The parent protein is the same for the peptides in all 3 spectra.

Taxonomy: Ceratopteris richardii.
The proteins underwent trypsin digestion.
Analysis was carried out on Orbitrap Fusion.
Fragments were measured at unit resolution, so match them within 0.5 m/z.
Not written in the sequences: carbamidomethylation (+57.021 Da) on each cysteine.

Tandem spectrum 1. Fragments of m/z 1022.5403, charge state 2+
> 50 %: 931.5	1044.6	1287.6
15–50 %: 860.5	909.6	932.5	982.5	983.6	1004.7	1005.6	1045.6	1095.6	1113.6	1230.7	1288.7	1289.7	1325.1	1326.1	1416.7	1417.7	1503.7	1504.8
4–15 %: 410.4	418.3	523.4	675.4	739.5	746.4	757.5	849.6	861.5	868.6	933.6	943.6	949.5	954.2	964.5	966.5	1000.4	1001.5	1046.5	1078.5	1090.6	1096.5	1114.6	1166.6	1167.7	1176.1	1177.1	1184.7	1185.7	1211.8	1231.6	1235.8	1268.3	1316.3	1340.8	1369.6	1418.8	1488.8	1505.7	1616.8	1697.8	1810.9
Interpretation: LLGGSLSEGWIANAEQALSK
Probability correct: 0.99
Fragment assignments: [(931.5, "y9"), (1287.6, "y12"), (1044.6, "y10"), (860.5, "y8"), (1288.7, "y12 iso1"), (1503.7, "y14"), (932.5, "y9 iso1"), (1504.8, "y14 iso1"), (1045.6, "y10 iso1"), (909.6, "y18++"), (1416.7, "y13"), (982.5, "b10-H2O"), (1417.7, "y13 iso1"), (1113.6, "b11"), (1230.7, "y11"), (1095.6, "b11-H2O"), (983.6, "b10-H2O iso1"), (746.4, "y7"), (1231.6, "y11 iso1"), (1000.4, "b10"), (861.5, "y8 iso1"), (1810.9, "b18"), (675.4, "y6"), (739.5, "b8-H2O"), (1114.6, "b11 iso1"), (1184.7, "b12"), (418.3, "y4"), (1096.5, "b11-H2O iso1"), (1166.6, "b12-H2O"), (757.5, "b8"), (1369.6, "b14"), (1616.8, "y15"), (410.4, "b5-H2O"), (1697.8, "b17"), (523.4, "b6-H2O"), (1185.7, "b12 iso1")]

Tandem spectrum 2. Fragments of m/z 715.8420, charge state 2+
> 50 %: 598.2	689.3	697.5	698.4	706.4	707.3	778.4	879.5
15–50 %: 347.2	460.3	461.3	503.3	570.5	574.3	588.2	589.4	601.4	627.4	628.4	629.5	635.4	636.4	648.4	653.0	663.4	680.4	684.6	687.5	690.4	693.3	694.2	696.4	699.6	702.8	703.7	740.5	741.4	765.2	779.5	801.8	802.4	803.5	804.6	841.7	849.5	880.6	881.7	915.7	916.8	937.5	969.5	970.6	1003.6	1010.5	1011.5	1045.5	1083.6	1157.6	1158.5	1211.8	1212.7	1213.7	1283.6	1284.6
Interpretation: WSFMTGFADQLK
Probability correct: 0.99
Fragment assignments: [(879.5, "y8"), (778.4, "y7"), (1157.6, "y10"), (880.6, "y8 iso1"), (1010.5, "y9"), (503.3, "y4"), (1011.5, "y9 iso1"), (574.3, "y5"), (779.5, "y7 iso1"), (635.4, "b5-H2O")]

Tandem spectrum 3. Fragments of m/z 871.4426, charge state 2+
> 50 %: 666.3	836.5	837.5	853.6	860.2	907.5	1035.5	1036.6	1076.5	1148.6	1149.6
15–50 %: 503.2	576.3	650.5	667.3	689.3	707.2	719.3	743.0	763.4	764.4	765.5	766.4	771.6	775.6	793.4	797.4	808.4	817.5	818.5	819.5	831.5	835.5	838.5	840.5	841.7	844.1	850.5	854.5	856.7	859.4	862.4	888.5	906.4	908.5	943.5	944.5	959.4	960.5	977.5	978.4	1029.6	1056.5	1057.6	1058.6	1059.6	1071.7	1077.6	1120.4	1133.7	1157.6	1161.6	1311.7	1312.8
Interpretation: EETAYLQAAVYQLSR
Probability correct: 0.99
Fragment assignments: [(666.3, "y5"), (907.5, "y8"), (1148.6, "y10"), (1035.5, "y9"), (1076.5, "b10"), (836.5, "y7"), (1036.6, "y9 iso1"), (1149.6, "y10 iso1"), (765.5, "y6"), (667.3, "y5 iso1"), (1077.6, "b10 iso1"), (908.5, "y8 iso1"), (1311.7, "y11"), (503.2, "y4"), (707.2, "b6"), (862.4, "parent-H2O++"), (977.5, "b9"), (817.5, "b7-H2O"), (959.4, "b9-H2O"), (1058.6, "b10-H2O"), (906.4, "b8"), (835.5, "b7"), (576.3, "b5-H2O"), (766.4, "y6 iso1"), (689.3, "b6-H2O"), (819.5, "y7-NH3"), (960.5, "b9-H2O iso1"), (1059.6, "b10-H2O iso1"), (1312.8, "y11 iso1"), (818.5, "b7-H2O iso1"), (888.5, "b8-H2O")]

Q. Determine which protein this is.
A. Maintenance of Photosystem II under High light 2 C-terminal domain-containing protein (KP509_30G065600, A0A8T2R472).

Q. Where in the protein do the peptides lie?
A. EETAYLQAAVYQLSR (108-122), LLGGSLSEGWIANAEQALSK (138-157), WSFMTGFADQLK (204-215).

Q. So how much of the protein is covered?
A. Coverage: 47 of 217 residues, 22%.